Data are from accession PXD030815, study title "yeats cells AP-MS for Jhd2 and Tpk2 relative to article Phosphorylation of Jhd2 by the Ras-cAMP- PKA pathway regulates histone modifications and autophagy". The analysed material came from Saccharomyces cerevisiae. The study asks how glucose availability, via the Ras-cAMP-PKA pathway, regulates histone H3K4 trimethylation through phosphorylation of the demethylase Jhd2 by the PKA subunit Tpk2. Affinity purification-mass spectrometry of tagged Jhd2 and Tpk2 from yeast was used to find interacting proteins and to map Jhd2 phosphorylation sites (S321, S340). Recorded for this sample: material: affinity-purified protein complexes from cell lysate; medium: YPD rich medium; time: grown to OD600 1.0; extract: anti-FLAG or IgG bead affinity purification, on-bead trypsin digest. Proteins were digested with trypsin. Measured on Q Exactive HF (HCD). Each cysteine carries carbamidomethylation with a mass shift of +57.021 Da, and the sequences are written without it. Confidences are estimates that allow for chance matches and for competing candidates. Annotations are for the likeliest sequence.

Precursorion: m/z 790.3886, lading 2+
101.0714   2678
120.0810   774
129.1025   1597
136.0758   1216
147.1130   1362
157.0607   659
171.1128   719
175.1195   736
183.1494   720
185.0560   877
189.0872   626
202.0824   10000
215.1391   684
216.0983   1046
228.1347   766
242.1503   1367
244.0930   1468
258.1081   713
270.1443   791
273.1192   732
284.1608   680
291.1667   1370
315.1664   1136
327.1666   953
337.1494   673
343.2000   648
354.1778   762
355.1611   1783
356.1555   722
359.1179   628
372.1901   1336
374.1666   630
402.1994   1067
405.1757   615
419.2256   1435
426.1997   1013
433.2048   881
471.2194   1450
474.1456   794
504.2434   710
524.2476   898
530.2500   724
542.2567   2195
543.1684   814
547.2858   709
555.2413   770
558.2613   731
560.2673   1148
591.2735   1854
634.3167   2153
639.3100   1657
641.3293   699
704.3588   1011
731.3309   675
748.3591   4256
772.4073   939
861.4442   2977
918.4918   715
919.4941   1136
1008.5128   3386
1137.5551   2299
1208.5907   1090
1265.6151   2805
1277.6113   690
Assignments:
101.0714	immonium Q
120.0810	immonium F
129.1025	y1-H2O
147.1130	y1
171.1128	int(LG)
185.0560	b2-NH3
202.0824	b2
216.0983	int(SQ)
228.1347	int(NL)
242.1503	int(LGA)
258.1081	int(GAE)
273.1192	int(QGS)
291.1667	y3
315.1664	b3
354.1778	b4-H2O
355.1611	b4-NH3
372.1901	b4
402.1994	y4-NH3
405.1757	int(GAEF)
419.2256	y4
426.1997	b5-NH3
504.2434	int(EFIN)
547.2858	y5
555.2413	b6-NH3
634.3167	y6
731.3309	y7-NH3
748.3591	y7
861.4442	y8
1008.5128	y9
1137.5551	y10
1208.5907	y11
1265.6151	y12
Putative peptide: SNLGAEFINSQQGSK, 0.99
PTMs: none
Chemical formula: C66H106N20O25
Precursor mass error: -0.7 ppm
Protein match: Heat shock protein 104 (HSP104, P31539)
Location: 727-741
Cleavage: one end was not made by the enzyme
Order not shown by the fragments: S1-N2, G13-S14